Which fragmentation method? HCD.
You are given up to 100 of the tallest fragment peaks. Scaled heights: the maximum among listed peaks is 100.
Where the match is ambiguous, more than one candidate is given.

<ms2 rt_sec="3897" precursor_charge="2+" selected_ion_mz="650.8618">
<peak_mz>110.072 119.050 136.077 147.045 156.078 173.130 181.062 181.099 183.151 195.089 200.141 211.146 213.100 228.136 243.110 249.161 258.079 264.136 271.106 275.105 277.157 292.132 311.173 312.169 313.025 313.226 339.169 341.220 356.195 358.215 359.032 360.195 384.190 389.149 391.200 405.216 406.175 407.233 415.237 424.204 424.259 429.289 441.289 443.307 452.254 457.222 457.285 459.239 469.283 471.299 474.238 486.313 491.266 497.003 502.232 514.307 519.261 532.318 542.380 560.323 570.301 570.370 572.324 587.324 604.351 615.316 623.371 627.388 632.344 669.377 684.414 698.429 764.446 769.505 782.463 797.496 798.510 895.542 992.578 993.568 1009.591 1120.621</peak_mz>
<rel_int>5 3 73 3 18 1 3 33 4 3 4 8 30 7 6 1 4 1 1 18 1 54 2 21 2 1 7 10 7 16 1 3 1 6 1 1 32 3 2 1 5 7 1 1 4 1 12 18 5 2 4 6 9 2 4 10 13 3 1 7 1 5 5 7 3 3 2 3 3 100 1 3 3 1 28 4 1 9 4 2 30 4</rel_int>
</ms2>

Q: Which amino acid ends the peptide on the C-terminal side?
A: H (histidine).

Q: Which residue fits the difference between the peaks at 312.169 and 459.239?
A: The residue matching the gap of 147.070 is phenylalanine (F), residue mass 147.068.

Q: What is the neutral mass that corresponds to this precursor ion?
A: 1299.709 Da, the result of (m/z minus 1.00728) times 2.

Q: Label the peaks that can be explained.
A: 156.078 is y1 +H, 213.100 is y2 +G, 312.169 is y3 +V, 459.239 is y4 +F, 572.324 is y5 +L, 669.377 is y6 +P, 782.463 is y7 +L, 895.542 is y8 +L, 1009.591 is y9 +N, 292.132 is b2 +YQ, 406.175 is b3 +N, 519.261 is b4 +L, 632.344 is b5 +L, 195.089 is y2-H2O, 1120.621 is y10-NH3, 275.105 is b2-NH3, 389.149 is b3-NH3, 502.232 is b4-NH3, 615.316 is b5-NH3, 264.136 is a2, 491.266 is a4, 604.351 is a5, 183.151 is internal LP-CO, 200.141 is internal NL-CO, 211.146 is internal LP, 228.136 is internal NL, 243.110 is internal QN, 341.220 is internal NLL, 356.195 is internal QNL, 358.215 is internal PLF, 457.285 is internal PLFV, 469.283 is internal QNLL, 471.299 is internal LPLF, 514.307 is internal PLFVG, 110.072 is immonium H, 136.077 is immonium Y

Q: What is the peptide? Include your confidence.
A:
1. YQNLLPLFVGH | 0.99